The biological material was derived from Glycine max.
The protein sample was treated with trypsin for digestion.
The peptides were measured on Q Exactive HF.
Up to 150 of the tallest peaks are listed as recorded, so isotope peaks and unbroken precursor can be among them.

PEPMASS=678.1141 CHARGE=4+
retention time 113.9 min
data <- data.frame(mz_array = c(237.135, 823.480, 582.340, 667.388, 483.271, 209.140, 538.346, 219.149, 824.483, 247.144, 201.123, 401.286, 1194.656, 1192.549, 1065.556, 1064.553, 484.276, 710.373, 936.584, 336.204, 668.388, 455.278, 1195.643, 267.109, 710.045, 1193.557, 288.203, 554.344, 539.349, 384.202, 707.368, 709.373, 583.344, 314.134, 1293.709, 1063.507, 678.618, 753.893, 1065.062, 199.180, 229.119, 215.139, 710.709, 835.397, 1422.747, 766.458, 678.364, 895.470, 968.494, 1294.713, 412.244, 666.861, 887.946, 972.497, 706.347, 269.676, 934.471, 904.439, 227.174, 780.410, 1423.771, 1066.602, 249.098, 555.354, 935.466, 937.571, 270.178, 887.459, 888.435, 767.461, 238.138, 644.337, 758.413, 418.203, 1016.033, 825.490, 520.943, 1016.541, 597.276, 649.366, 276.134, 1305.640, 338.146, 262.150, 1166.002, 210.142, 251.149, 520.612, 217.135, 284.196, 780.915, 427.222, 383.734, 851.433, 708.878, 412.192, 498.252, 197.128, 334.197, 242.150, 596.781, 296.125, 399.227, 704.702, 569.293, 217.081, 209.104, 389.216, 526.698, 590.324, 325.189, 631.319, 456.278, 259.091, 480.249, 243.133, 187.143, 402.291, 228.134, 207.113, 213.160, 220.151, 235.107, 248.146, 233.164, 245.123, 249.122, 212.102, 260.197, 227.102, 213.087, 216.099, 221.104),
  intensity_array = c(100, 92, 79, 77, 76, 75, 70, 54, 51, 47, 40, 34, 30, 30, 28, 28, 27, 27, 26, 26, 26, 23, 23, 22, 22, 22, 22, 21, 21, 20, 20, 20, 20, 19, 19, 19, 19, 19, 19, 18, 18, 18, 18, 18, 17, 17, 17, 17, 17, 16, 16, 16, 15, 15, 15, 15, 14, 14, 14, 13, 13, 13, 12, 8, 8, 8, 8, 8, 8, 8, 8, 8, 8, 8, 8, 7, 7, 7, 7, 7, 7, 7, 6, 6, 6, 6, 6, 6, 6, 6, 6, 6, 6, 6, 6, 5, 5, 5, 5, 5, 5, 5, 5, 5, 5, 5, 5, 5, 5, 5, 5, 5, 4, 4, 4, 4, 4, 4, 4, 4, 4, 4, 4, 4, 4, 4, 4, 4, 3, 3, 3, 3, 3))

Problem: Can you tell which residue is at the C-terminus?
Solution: R, that is, arginine.

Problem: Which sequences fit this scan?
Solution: VFVHVPSEIAAHEVEEIGVEHLLR
P(correct): 99%

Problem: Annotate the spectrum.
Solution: int. VP (197.128), int. LL-CO (199.180), int. EV-CO (201.123), int. AH (209.104), int. VH-CO (209.140), int. VH-CO M+1 (210.142), int. EI-CO (215.139), int. SE (217.081), a2 (219.149), a2 M+1 (220.151), int. LL (227.174), int. EV (229.119), int. VH (237.135), int. VH M+1 (238.138), int. EI (243.133), b2 (247.144), b2 M+1 (248.146), int. HE-H2O (249.098), int. HL (251.149), int. EE (259.091), int. HE (267.109), y4(2+) (269.676), y4(2+) M+1 (270.178), y2 (288.203), int. PSE-H2O (296.125), int. PSE (314.134), y5-H2O(2+) (325.189), y5(2+) (334.197), int. VHV (336.204), int. AHE (338.146), y6(2+) (383.734), int. FVH (384.202), y3 (401.286), y3 M+1 (402.291), y7(2+) (412.244), int. PSEI (427.222), a4 (455.278), a4 M+1 (456.278), b4 (483.271), b4 M+1 (484.276), int. PSEIA (498.252), y13(3+) (520.612), y13(3+) M+1 (520.943), y4 (538.346), y4 M+1 (539.349), a5 (554.344), int. PSEIAA (569.293), b5 (582.340), b5 M+1 (583.344), b12(2+) (644.337), y5-H2O (649.366), y5 (667.388), y5 M+1 (668.388), b13(2+) (708.878), y19(3+) (710.045), y19(3+) M+1 (710.373), y19(3+) M+2 (710.709), b14(2+) (758.413), y6 (766.458), y6 M+1 (767.461), y13(2+) (780.410), y13(2+) M+1 (780.915), y7 (823.480), y7 M+1 (824.483), y7 M+2 (825.490), b16(2+) (887.459), b8 (895.470), b18(2+) (972.497), y18(2+) (1016.033), y18(2+) M+1 (1016.541), y19(2+) (1064.553), y19(2+) M+1 (1065.062), y19(2+) M+2 (1065.556), y10 (1194.656), y11 (1293.709), y11 M+1 (1294.713), y12 (1422.747)

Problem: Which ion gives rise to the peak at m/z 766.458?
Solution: The ion at m/z 766.458 is y6, corresponding to the last 6 residues (VEHLLR), charge 1+.

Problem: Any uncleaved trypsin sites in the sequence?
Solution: No missed cleavages.

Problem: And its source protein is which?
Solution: MPN domain-containing protein (LOC100790393, I1LMP2), residues 162 to 185; number of other genes with the same peptide: 1.